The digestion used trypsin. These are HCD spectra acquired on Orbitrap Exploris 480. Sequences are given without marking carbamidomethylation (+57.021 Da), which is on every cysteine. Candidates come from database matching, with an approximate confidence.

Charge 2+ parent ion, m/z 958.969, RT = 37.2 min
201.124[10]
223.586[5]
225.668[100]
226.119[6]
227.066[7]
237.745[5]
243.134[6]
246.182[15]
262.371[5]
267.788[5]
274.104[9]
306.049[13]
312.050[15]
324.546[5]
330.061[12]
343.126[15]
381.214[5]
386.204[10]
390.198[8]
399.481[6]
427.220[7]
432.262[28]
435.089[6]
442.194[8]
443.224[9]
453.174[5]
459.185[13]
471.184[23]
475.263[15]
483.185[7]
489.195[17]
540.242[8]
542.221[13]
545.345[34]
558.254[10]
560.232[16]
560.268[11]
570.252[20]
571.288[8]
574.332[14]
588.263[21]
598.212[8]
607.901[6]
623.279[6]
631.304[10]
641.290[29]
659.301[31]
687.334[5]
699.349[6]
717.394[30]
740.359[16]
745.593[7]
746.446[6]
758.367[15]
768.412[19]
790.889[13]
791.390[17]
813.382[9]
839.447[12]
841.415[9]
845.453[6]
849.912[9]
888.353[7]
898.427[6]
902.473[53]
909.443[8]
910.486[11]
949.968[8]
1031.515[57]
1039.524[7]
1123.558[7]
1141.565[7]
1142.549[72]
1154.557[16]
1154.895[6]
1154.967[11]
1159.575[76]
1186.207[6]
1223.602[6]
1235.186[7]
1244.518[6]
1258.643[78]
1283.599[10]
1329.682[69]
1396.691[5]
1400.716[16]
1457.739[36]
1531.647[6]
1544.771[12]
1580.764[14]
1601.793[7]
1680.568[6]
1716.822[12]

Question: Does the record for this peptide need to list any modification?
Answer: Nope.

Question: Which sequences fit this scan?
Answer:
1) VTDGSGAAVQEGQGDLWVK | 99%

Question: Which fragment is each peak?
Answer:
246.182: y2 +VK
432.262: y3 +W
545.345: y4 +L
717.394: y6 +GD
845.453: y7 +Q
902.473: y8 +G
1031.515: y9 +E
1159.575: y10 +Q
1258.643: y11 +V
1329.682: y12 +A
1400.716: y13 +A
1457.739: y14 +G
1544.771: y15 +S
1601.793: y16 +G
1716.822: y17 +D
909.443: y18^2 +T
201.124: b2 +VT
588.263: b7
659.301: b8 +A
758.367: b9 +V
1141.565: y10-H2O
1142.549: y10-NH3
571.288: y10-H2O^2
849.912: y17-H2O^2
442.194: b5-H2O
570.252: b7-H2O
641.290: b8-H2O
740.359: b9-H2O
560.268: a7
631.304: a8
949.968: parent-H2O^2
274.104: TDG internal